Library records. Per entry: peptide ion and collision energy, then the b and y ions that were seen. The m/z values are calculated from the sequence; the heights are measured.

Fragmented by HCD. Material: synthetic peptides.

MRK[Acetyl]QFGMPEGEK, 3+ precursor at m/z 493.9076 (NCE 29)
147.113, 100 <y1+>
229.631, 10 <b3++>
276.155, 20 <y2+>
280.140, 300 <y5++>
288.149, 30 <b2+>
293.660, 70 <b4++>
333.177, 220 <y3+>
367.194, 20 <b5++>
395.705, 70 <b6++>
458.254, 60 <b3+>
461.225, 10 <b7++>
462.219, 110 <y4+>
559.272, 999 <y5+>
586.313, 210 <b4+>
674.838, 30 <y11++>
690.313, 90 <y6+>
733.381, 20 <b5+>
747.334, 200 <y7+>
790.403, 290 <b6+>
894.403, 80 <y8+>
921.443, 70 <b7+>

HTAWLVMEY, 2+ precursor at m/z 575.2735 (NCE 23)
182.081, 440 <y1+>
239.114, 20 <b2+>
310.151, 20 <b3+>
311.124, 190 <y2+>
354.695, 100 <b6++>
420.215, 120 <b7++>
442.164, 260 <y3+>
484.737, 80 <b8++>
496.230, 40 <b4+>
541.233, 30 <y4+>
609.314, 230 <b5+>
708.383, 999 <b6+>
839.423, 589 <b7+>
968.466, 529 <b8+>

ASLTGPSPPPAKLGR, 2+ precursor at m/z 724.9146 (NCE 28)
159.076, 50 <b2+>
175.119, 50 <y1+>
232.140, 90 <y2+>
272.160, 110 <b3+>
345.224, 100 <y3+>
369.735, 40 <y7++>
373.208, 200 <b4+>
418.261, 519 <y8++>
430.230, 120 <b5+>
461.777, 40 <y9++>
473.319, 40 <y4+>
510.303, 519 <y10++>
538.814, 759 <y11++>
589.338, 759 <y12++>
614.314, 70 <b7+>
641.409, 80 <y6+>
645.880, 280 <y13++>
689.396, 90 <y14++>
711.367, 20 <b8+>
738.462, 270 <y7+>
835.515, 999 <y8+>
922.547, 150 <y9+>
1019.600, 799 <y10+>
1076.621, 669 <y11+>
1177.669, 200 <y12+>
1217.689, 30 <b13+>
1274.710, 30 <b14+>

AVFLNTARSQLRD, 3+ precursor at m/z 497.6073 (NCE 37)
134.045, 50 <y1+>
171.113, 160 <b2+>
290.146, 20 <y2+>
318.181, 30 <b3+>
423.233, 30 <y7++>
473.757, 70 <y8++>
530.778, 370 <y9++>
531.289, 170 <y4+>
587.320, 430 <y10++>
618.321, 70 <y5+>
660.855, 999 <y11++>
710.389, 40 <y12++>

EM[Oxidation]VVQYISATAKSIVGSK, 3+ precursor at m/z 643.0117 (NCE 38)
147.113, 679 <y1+>
234.145, 80 <y2+>
277.085, 659 <b2+>
291.166, 500 <y3+>
359.727, 100 <y7++>
376.154, 260 <b3+>
390.235, 360 <y4+>
445.769, 60 <y9++>
475.222, 180 <b4+>
503.319, 80 <y5+>
524.803, 340 <y11++>
581.346, 240 <y12++>
590.351, 539 <y6+>
662.877, 160 <y13++>
718.446, 460 <y7+>
776.441, 60 <y15++>
789.483, 360 <y8+>
890.531, 500 <y9+>
961.568, 340 <y10+>
1048.600, 999 <y11+>
1161.684, 340 <y12+>
1324.747, 80 <y13+>

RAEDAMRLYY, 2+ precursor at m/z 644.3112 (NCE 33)
182.081, 180 <y1+>
228.146, 40 <b2+>
337.650, 30 <b6++>
345.145, 230 <y2+>
357.188, 150 <b3+>
415.701, 559 <b7++>
472.215, 989 <b4+>
543.252, 320 <b5+>
553.774, 350 <b9++>
614.330, 30 <y4+>
674.293, 180 <b6+>
745.370, 40 <y5+>
816.407, 999 <y6+>
931.434, 210 <y7+>
1060.477, 150 <y8+>
1131.514, 300 <y9+>

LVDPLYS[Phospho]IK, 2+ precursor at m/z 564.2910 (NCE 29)
147.113, 50 <y1+>
213.160, 709 <b2+>
260.197, 40 <y2+>
328.187, 410 <b3+>
400.701, 230 <y6++>
427.195, 100 <y3+>
458.215, 80 <y7++>
590.259, 100 <y4+>
800.395, 999 <y6+>
915.422, 879 <y7+>
1014.491, 160 <y8+>

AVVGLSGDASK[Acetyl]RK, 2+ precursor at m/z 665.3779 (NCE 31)
147.113, 20 <y1+>
171.113, 410 <b2+>
270.181, 110 <b3+>
303.214, 30 <y2+>
327.203, 280 <b4+>
402.222, 20 <y7++>
440.287, 60 <b5+>
445.738, 160 <y8++>
473.319, 20 <y3+>
502.280, 140 <y9++>
527.319, 30 <b6+>
530.791, 480 <y10++>
560.352, 70 <y4+>
580.325, 999 <y11++>
629.859, 60 <y12++>
631.389, 260 <y5+>
699.367, 20 <b8+>
746.416, 80 <y6+>
803.437, 400 <y7+>
890.469, 859 <y8+>
1003.553, 160 <y9+>
1060.575, 589 <y10+>
1159.643, 250 <y11+>

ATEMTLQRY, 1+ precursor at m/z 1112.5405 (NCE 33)
173.092, 67 <b2+>
302.135, 333 <b3+>
338.182, 100 <y2+>
433.175, 166 <b4+>
466.241, 166 <y3+>
534.223, 366 <b5+>
579.325, 133 <y4+>
647.307, 200 <b6+>
680.373, 133 <y5+>
775.365, 67 <b7+>
811.413, 999 <y6+>
931.467, 566 <b8+>
940.456, 100 <y7+>